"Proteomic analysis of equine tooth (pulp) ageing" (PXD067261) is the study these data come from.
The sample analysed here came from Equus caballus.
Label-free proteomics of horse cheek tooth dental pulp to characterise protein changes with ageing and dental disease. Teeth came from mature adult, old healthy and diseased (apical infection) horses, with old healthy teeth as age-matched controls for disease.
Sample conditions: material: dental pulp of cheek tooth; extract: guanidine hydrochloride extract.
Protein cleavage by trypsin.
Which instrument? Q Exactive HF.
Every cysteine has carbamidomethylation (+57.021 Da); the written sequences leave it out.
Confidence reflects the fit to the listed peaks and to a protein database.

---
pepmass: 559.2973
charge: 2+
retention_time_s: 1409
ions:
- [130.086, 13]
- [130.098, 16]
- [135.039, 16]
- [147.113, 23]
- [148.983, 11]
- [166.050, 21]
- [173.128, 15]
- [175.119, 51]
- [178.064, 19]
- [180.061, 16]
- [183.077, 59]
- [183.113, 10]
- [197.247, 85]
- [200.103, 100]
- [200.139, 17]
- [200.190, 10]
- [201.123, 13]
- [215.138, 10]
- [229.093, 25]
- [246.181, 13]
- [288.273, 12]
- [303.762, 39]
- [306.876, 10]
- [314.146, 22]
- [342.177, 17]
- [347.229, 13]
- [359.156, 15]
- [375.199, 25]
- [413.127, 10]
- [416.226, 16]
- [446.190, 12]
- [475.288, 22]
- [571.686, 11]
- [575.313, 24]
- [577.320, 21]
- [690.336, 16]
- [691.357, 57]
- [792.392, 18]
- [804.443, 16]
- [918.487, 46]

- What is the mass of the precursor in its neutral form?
  A neutral mass of 1116.580 Da follows from (m/z − 1.00728) × 2.

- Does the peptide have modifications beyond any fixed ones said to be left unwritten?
  No, none.

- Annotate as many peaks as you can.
  200.103 (b2); 183.077 (b2-17); 691.357 (y7); 918.487 (y9); 147.113 (y1); 475.288 (y5); 314.146 (b3); 804.443 (y8); 359.156 (int(ESAA)); 246.181 (y2); 130.086 (y1-17)

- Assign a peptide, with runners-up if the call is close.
  AQNLSESAAVK
ID confidence: very strong
Alternatives: none found

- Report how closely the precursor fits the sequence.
  m/z (calc) = 559.2960; error = +2.3 ppm.